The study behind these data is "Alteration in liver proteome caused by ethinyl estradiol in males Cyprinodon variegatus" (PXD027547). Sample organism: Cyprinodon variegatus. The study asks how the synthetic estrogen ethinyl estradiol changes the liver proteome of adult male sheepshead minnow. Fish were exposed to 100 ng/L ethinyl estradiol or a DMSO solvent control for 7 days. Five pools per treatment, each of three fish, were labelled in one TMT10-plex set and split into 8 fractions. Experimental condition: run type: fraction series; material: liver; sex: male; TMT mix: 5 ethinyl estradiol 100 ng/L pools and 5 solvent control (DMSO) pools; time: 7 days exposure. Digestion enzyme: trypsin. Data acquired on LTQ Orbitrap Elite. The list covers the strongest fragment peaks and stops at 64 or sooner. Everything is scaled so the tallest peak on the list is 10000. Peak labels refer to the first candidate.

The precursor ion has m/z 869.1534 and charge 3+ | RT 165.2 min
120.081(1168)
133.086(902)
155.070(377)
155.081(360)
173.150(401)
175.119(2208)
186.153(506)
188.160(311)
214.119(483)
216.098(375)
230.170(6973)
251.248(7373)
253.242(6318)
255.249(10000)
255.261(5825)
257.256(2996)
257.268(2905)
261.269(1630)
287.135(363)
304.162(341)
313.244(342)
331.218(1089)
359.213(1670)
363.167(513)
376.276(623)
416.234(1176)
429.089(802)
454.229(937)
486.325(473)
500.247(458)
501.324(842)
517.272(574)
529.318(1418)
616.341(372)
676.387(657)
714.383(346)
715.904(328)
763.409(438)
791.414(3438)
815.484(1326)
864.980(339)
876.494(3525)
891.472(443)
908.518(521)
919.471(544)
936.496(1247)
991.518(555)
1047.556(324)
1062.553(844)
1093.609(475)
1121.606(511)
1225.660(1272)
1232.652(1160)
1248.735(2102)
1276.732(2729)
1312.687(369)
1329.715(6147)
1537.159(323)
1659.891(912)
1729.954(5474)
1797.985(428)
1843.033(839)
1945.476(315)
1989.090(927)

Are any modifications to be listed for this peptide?
Affirmative: a TMT 6/10/11-plex tag on the N-terminus and a TMT 6/10/11-plex tag on K7.

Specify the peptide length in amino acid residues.
Number of residues: 19.

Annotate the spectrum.
  175.119 y(1)
  304.162 y(2)
  517.272 y(4)
  616.341 y(5)
  763.409 y(6)
  876.494 y(7)
  991.518 y(8)
  1062.553 y(9)
  1232.652 y(11)
  1329.715 y(12)
  359.213 b(1)
  416.234 b(2)
  529.318 b(3)
  676.387 b(4)
  791.414 b(5)
  919.471 b(6)
  1276.732 b(7)
  715.904 b(9)++
  1729.954 b(12)
  1843.033 b(13)
  287.135 y(2)-NH3
  500.247 y(4)-NH3
  1312.687 y(12)-NH3
  331.218 a(1)
  501.324 a(3)
  891.472 a(6)
  1248.735 a(7)
  454.229 internal PGLAD
  120.081 Imm-F
  230.170 whole tag

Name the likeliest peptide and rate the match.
{"[TMT6plex]-EGLFDQK[TMT6plex]PGLADLFVNVER": "99%"}

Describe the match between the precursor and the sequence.
Using the theoretical m/z of 869.1512, one obtains an error of +2.5 ppm.

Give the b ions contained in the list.
b1, b2, b3, b4, b5, b6, b7, b9, b12 and b13.

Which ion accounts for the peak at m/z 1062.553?
At m/z 1062.553: y(9), corresponding to the last 9 residues (ADLFVNVER), charge 1+.

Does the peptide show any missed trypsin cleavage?
There are none.